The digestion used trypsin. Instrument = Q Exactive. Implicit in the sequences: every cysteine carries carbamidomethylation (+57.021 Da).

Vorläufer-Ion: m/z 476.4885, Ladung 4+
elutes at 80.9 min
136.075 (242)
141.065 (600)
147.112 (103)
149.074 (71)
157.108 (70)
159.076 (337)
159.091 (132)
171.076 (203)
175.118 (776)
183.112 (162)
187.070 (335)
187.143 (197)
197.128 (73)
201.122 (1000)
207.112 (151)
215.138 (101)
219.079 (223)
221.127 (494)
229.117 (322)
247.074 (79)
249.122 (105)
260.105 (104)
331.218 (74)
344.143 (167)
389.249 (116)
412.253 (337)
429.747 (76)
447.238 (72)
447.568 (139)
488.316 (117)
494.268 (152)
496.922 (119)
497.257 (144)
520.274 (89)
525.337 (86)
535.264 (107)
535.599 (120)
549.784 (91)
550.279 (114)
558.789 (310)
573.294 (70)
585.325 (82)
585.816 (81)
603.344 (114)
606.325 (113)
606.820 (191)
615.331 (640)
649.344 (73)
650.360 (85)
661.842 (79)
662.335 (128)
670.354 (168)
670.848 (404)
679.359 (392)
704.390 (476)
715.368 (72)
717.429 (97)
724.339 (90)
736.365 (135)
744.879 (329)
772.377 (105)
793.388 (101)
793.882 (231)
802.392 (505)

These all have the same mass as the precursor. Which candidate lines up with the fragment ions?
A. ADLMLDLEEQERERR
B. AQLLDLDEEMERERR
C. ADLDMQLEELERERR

Candidate C.

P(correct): 99%
Ions assigned:
m/z 175.118: y1
m/z 331.218: y2
m/z 429.747: y6^2
m/z 494.268: y7^2
m/z 558.789: y8^2
m/z 615.331: y9^2
m/z 679.359: y10^2
m/z 744.879: y11^2
m/z 496.922: y11^3
m/z 802.392: y12^2
m/z 535.264: y12^3
m/z 187.070: b2
m/z 157.108: y1-18
m/z 549.784: y8-18^2
m/z 550.279: y8-17^2
m/z 606.325: y9-18^2
m/z 606.820: y9-17^2
m/z 670.354: y10-18^2
m/z 670.848: y10-17^2
m/z 736.365: y11-17^2
m/z 793.388: y12-18^2
m/z 793.882: y12-17^2
m/z 159.076: a2
m/z 201.122: DL-28 internal
m/z 219.079: DM-28 internal
m/z 229.117: DL internal
m/z 247.074: DM internal
m/z 260.105: MQ internal
m/z 344.143: DLD internal
m/z 497.257: y11^3+i
m/z 535.599: y12^3+i